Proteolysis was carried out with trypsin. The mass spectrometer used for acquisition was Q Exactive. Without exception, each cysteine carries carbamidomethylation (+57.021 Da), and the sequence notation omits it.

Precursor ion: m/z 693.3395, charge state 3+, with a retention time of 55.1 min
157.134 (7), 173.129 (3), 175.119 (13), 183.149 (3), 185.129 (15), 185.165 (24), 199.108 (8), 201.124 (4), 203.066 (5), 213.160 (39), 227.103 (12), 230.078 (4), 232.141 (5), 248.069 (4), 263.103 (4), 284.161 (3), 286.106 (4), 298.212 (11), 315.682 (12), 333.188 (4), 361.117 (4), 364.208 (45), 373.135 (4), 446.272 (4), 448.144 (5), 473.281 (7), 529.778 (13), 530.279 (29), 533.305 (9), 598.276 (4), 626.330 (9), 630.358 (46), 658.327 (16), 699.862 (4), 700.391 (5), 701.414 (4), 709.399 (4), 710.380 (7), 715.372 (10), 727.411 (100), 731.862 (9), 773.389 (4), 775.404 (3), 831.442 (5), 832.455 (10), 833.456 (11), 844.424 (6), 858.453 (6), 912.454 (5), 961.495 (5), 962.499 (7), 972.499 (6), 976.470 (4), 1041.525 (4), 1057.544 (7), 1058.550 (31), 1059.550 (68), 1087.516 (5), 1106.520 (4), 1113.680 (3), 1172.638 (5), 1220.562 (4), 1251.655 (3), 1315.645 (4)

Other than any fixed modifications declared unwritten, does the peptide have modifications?
No, none to report.

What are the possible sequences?
IALVSCEAFDNMPPSLTGR
Estimated probability: 0.99
Also possible: none close

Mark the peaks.
157.134 -> a2, 173.129 -> int SL-28, 175.119 -> y1, 185.129 -> b2, 185.165 -> int LV-28, 201.124 -> int SL, 213.160 -> int LV, 230.078 -> int DN, 232.141 -> y2, 248.069 -> int SC, 263.103 -> int FD, 298.212 -> b3, 315.682 -> y6^2, 333.188 -> y3, 361.117 -> int CEA, 364.208 -> y7^2, 446.272 -> y4, 533.305 -> y5, 626.330 -> b6-18, 630.358 -> y6, 709.399 -> y7-18, 710.380 -> y7-17, 727.411 -> y7, 773.389 -> b7, 844.424 -> b8, 858.453 -> y8, 972.499 -> y9, 1087.516 -> y10, 1106.520 -> b10, 1220.562 -> b11

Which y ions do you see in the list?
y1, y2, y3, y4, y5, y6, y7, y8, y9 and y10.

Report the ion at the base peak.
The annotation at m/z 727.411 is y7, which stands for the last 7 residues (PPSLTGR), charge 1+.

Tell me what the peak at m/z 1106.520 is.
m/z 1106.520 is b10: the first 10 residues (IALVSCEAFD), charge 1+.

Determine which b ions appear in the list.
b2, b3, b7, b8, b10 and b11.